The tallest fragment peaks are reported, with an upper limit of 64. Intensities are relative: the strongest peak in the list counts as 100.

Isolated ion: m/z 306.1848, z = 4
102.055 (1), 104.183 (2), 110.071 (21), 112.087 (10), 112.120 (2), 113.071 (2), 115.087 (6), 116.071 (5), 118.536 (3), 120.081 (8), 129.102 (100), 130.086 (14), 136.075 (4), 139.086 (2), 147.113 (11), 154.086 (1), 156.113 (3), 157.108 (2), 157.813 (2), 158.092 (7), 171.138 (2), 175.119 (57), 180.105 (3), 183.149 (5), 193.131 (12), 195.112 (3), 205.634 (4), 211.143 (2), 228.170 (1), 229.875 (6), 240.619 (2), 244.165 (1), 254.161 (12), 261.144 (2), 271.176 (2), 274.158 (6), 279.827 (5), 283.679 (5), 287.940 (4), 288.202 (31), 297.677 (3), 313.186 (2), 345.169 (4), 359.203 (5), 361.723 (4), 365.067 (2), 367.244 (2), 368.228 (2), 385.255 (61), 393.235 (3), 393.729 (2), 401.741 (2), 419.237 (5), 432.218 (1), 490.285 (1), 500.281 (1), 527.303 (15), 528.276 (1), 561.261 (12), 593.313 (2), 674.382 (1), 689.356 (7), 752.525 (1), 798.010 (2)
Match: RPRPSKDPLR
Probability correct: 99%
Mods: none
Explained intensity: 45%
Backbone bonds with an ion: 7 of 9
From protein: Zinc phosphodiesterase ELAC protein 2 (Elac2, Q80Y81)
Location: 23-32
Neutral mass: 1220.710 Da
Order not shown by the fragments: R1-P2, P4-S5
Peak assignments:
m/z 385.255: y3
m/z 175.119: y1
m/z 288.202: y2
m/z 193.131: y3²⁺
m/z 254.161: b2
m/z 112.087: immonium R-NH3
m/z 158.092: y1-NH3
m/z 183.149: internal-PL-CO
m/z 279.827: b7³⁺
m/z 419.237: b7²⁺
m/z 205.634: b3²⁺
m/z 361.723: b6²⁺
m/z 393.235: b3-NH3
m/z 297.677: b5²⁺
m/z 271.176: y2-NH3
m/z 367.244: y3-H2O
m/z 313.186: internal-PSK
m/z 368.228: y3-NH3
m/z 157.108: y1-H2O
m/z 211.143: internal-PL
m/z 500.281: y4
m/z 490.285: b4-NH3

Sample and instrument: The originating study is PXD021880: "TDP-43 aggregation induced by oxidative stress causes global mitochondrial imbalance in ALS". This one is from Mus musculus. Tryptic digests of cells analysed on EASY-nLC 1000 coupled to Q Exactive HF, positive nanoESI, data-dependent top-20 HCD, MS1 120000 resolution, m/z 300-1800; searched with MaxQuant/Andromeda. The enzyme used for digestion was trypsin. Instrument: Q Exactive HF. The peak lists were processed by MaxQuant, which moves fragments of known charge to their 1+ m/z.